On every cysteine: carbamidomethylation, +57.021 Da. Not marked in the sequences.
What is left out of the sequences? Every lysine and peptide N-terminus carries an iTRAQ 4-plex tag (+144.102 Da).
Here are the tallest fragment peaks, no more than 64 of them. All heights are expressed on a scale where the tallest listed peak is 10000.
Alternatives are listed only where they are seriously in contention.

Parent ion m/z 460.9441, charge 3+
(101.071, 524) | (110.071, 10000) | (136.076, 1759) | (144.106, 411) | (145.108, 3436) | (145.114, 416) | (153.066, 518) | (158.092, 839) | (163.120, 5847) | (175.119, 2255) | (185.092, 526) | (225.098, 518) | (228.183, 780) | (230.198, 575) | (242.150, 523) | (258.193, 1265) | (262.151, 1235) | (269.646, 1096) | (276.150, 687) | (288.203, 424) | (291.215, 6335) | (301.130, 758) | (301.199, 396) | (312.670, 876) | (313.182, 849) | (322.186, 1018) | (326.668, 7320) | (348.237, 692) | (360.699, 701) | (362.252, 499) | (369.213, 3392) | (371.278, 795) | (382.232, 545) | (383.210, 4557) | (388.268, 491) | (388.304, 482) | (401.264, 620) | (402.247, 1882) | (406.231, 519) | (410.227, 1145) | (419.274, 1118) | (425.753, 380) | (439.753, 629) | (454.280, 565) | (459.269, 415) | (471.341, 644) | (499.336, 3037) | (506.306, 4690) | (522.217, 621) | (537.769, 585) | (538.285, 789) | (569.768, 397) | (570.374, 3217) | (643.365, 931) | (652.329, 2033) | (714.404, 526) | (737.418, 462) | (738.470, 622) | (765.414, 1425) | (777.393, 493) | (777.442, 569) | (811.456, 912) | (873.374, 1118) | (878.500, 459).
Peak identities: y1 +K (291.215), y2 +Q (419.274), y3 +S (506.306), y4 +H (643.365), y4²⁺ (322.186), y5 +A (714.404), y6 +P (811.456), y6²⁺ (406.231), b1 +L (258.193), b2 +L (371.278), b3 +Q (499.336), b4 +A (570.374), b6 +PA (738.470), y2-H2O (401.264), y2-NH3 (402.247), y4-H2O²⁺ (313.182), a1 (230.198), a3 (471.341), int HS (225.098), int LQ (242.150), imm(Q) (101.071), imm(H) (110.071), whole tag (145.108)
Ranked matches:
* LLQAPAHSQK: 99%
Precursor error: -1.7 ppm | Intensity explained: 47% | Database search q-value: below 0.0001 | Organism: Mus musculus

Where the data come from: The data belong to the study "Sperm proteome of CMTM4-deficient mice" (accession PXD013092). In terms of species, the sample is from Mus musculus. Conditions of this sample: material: sperm; itraq mix: Cmtm4 knockout and wild type. Proteins were proteolysed with trypsin. Data acquired on Q Exactive.